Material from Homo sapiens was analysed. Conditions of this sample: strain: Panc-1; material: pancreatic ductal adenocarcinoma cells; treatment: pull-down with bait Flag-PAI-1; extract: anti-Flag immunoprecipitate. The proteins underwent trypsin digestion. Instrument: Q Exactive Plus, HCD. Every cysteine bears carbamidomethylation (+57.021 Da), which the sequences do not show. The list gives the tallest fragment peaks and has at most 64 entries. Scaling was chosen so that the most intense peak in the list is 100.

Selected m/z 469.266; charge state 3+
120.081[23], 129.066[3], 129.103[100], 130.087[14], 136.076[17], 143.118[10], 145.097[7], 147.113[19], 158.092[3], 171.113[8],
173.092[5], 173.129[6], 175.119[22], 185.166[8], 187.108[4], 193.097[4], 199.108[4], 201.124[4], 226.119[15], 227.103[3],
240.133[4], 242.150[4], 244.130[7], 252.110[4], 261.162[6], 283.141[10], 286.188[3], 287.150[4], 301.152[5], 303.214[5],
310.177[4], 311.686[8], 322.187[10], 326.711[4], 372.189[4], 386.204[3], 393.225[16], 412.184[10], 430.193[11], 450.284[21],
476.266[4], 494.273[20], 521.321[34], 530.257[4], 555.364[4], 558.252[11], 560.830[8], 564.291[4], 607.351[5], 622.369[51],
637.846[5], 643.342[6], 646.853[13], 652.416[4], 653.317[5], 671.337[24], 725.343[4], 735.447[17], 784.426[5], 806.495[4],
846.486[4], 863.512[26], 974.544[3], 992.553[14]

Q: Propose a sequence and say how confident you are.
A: IGDKEGALTAFRK
Certainty: secure

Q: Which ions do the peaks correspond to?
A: 129.10 -> y1-H2O+, 622.37 -> y5+, 521.32 -> y4+, 863.51 -> y8+, 671.34 -> b7+, 120.08 -> imm(F), 450.28 -> y3+, 147.11 -> y1+, 735.45 -> y6+, 130.09 -> y1-NH3+, 992.55 -> y9+, 646.85 -> y12++, 430.19 -> internal GDKE, 143.12 -> a2+, 311.69 -> y5++, 171.11 -> b2+, 560.83 -> y10++, 244.13 -> internal DK, 145.10 -> internal TA-CO, 643.34 -> a7+, 261.16 -> y4++, 784.43 -> b8+, 301.15 -> internal GDK, 637.85 -> y12-H2O++, 303.21 -> y2+, 173.09 -> internal TA, 199.11 -> b4-NH3++, 806.50 -> y7+, 846.49 -> y8-NH3+, 476.27 -> internal TAFR, 242.15 -> internal GAL, 129.07 -> internal GA, 974.54 -> y9-H2O+, 386.20 -> internal KEGA, 286.19 -> y2-NH3+

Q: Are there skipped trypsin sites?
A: Count: 2. Location: after K4 and R12.